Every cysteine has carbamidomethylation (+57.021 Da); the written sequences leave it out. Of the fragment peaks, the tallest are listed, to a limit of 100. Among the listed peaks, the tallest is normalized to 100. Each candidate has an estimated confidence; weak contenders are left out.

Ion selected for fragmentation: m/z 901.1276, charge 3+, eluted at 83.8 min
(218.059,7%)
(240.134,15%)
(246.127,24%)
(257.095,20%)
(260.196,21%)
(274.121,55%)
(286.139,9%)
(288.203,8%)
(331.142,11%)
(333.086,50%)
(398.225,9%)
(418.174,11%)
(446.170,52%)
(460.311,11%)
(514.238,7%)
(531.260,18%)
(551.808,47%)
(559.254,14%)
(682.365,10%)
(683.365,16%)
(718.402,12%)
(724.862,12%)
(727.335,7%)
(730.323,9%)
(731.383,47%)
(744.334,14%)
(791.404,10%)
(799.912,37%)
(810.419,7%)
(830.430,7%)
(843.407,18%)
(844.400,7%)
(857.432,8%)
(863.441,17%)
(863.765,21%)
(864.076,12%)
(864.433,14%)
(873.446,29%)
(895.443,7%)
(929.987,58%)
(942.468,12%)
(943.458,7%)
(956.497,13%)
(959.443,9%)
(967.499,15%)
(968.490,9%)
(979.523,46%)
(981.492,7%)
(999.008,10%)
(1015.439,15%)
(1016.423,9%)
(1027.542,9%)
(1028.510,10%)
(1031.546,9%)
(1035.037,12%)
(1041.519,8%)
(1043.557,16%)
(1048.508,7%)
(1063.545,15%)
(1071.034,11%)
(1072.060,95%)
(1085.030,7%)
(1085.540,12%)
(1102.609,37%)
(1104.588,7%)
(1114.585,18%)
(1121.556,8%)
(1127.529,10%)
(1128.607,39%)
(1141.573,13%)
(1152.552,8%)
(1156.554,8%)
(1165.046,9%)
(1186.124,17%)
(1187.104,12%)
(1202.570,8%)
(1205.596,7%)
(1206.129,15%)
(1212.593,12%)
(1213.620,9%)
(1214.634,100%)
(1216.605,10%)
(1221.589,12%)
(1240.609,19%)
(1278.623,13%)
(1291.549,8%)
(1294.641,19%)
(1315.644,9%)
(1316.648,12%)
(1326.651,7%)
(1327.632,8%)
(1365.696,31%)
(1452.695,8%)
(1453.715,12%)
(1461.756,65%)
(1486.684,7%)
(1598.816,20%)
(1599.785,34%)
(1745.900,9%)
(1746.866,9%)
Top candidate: LCGDLGQVLFHPFDLRDEESILK
Assignment confidence: confident
Modified residues: only the fixed ones | Calculated monoisotopic mass: 2700.3581 Da | Mass error: +1.0 ppm | Matched intensity: 65% | Backbone bonds with an ion: 16 of 22 | Taxon: Nasonia vitripennis
Peak annotations: 1214.634 y21^2+, 1072.060 y18^2+, 1461.756 y12, 929.987 y15^2+, 274.121 b2, 446.170 b4, 333.086 internal-CGD, 551.808 y9^2+, 731.383 y12^2+, 979.523 y16^2+, 1128.607 y19^2+, 1102.609 y9, 799.912 y13^2+, 873.446 y14^2+, 246.127 a2, 260.196 y2, 1598.816 y13, 1294.641 y22^2+, 1240.609 b11, 843.407 b8, 531.260 a5, 1186.124 y20^2+, 1043.557 y17^2+, 1063.545 y18-NH3^2+, 744.334 b7, 864.433 y14-H2O^2+, 559.254 b5, 956.497 b9, 1035.037 y17-NH3^2+, 1221.589 b21^2+, 1212.593 b21-H2O^2+, 718.402 y6, 1085.540 b10-H2O, 460.311 y4, 418.174 a4, 331.142 b3, 791.404 y13-NH3^2+, 1745.900 y14, 286.139 internal-GDL, 1165.046 b20^2+, 218.059 internal-CG, 1048.508 b18-NH3^2+, 895.443 prec-NH3^3+

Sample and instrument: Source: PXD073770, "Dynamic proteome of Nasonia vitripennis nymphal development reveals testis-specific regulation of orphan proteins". This sample is of Nasonia vitripennis origin. Proteins were subjected to digestion with trypsin. For these measurements the instrument was Q Exactive HF.